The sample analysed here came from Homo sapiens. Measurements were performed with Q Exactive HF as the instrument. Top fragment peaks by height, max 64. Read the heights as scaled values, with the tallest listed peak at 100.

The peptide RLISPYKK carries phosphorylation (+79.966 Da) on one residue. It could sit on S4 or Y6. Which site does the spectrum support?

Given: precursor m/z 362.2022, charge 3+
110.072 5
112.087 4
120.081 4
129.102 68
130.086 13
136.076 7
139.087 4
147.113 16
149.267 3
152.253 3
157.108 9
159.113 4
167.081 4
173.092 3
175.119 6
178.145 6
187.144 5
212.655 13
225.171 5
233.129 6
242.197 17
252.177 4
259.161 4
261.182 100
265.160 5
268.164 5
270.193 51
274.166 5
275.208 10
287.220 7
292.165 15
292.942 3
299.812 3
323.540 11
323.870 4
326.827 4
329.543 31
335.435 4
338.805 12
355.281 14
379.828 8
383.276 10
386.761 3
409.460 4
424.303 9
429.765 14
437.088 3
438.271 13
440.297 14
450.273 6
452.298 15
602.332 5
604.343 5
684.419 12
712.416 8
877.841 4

Putting the modification on S4 matches y4(2+) at 268.164 and y3 at 438.271; putting it on Y6 does not. The modified residue is S4: RLIS[Phospho]PYKK.

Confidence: 99%
Labelled peaks: 147.113 y1 +K, 275.208 y2 +K, 438.271 y3 +Y, 268.164 y4(2+) +P, 270.193 b2 +RL, 383.276 b3 +I, 129.102 y1-H2O, 130.086 y1-NH3, 604.343 y5-H3PO4, 452.298 b4-H3PO4, 712.416 b6-H3PO4, 242.197 a2, 355.281 a3, 329.543 p-H3PO4(3+), 112.087 imm(R-NH3), 136.076 imm(Y)